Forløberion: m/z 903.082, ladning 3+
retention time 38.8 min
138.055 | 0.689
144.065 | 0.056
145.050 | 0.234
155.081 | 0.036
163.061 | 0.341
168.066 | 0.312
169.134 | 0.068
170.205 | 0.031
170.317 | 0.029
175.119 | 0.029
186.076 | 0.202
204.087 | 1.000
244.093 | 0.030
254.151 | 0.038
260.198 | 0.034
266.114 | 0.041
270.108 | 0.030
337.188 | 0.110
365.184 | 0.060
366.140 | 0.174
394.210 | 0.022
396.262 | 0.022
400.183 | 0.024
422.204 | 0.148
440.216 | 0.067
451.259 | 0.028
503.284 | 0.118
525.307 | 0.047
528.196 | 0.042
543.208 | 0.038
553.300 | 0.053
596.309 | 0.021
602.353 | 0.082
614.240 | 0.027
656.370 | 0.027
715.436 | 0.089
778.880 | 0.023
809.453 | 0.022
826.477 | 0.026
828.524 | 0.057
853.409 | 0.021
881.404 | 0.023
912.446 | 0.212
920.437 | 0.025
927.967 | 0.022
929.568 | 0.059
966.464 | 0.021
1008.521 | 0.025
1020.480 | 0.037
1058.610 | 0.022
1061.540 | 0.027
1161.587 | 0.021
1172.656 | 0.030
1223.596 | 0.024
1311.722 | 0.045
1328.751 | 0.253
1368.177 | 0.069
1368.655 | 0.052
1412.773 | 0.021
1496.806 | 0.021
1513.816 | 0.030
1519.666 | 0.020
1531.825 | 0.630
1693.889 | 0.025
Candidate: GVN[+1378.4757]ETLLVNELK
How sure: high, 90%
PTMs: an N-glycan of composition HexNAc2Hex6 on N3
Intensity explained: 63%
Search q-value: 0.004
Protein's organism: Mus musculus
Neutral mass: 2706.224 Da
Residues whose order the peaks leave open: G1-V2, N9-E10, L11-K12
Identified fragments:
138.055 | 0.689 "HexNAc fragment oxonium"
144.065 | 0.056 "HexNAc fragment oxonium"
145.050 | 0.234 "?"
155.081 | 0.036 "?"
163.061 | 0.341 "?"
168.066 | 0.312 "HexNAc-2H2O oxonium"
169.134 | 0.068 "?"
170.205 | 0.031 "?"
170.317 | 0.029 "?"
175.119 | 0.029 "?"
186.076 | 0.202 "HexNAc-H2O oxonium"
204.087 | 1.000 "HexNAc oxonium"
244.093 | 0.030 "NE internal"
254.151 | 0.038 "?"
260.198 | 0.034 "y_2"
266.114 | 0.041 "?"
270.108 | 0.030 "?"
337.188 | 0.110 "?"
365.184 | 0.060 "?"
366.140 | 0.174 "HexHexNAc oxonium"
394.210 | 0.022 "?"
396.262 | 0.022 "?"
400.183 | 0.024 "b_4"
422.204 | 0.148 "?"
440.216 | 0.067 "?"
451.259 | 0.028 "?"
503.284 | 0.118 "y_4"
525.307 | 0.047 "?"
528.196 | 0.042 "Hex2HexNAc oxonium"
543.208 | 0.038 "?"
553.300 | 0.053 "?"
596.309 | 0.021 "b_6-H2O"
602.353 | 0.082 "y_5"
614.240 | 0.027 "?"
656.370 | 0.027 "?"
715.436 | 0.089 "y_6"
778.880 | 0.023 "?"
809.453 | 0.022 "?"
826.477 | 0.026 "b_8"
828.524 | 0.057 "y_7"
853.409 | 0.021 "?"
881.404 | 0.023 "?"
912.446 | 0.212 "?"
920.437 | 0.025 "?"
927.967 | 0.022 "?"
929.568 | 0.059 "y_8"
966.464 | 0.021 "?"
1008.521 | 0.025 "?"
1020.480 | 0.037 "?"
1058.610 | 0.022 "y_9"
1061.540 | 0.027 "?"
1161.587 | 0.021 "?"
1172.656 | 0.030 "y_10"
1223.596 | 0.024 "?"
1311.722 | 0.045 "?"
1328.751 | 0.253 "Y0"
1368.177 | 0.069 "?"
1368.655 | 0.052 "?"
1412.773 | 0.021 "?"
1496.806 | 0.021 "?"
1513.816 | 0.030 "?"
1519.666 | 0.020 "?"
1531.825 | 0.630 "Y1"
1693.889 | 0.025 "?"

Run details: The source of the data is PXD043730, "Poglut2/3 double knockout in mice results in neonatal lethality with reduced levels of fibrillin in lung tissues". organism=Mus musculus. The protease used was trypsin. Setup: Q Exactive, HCD.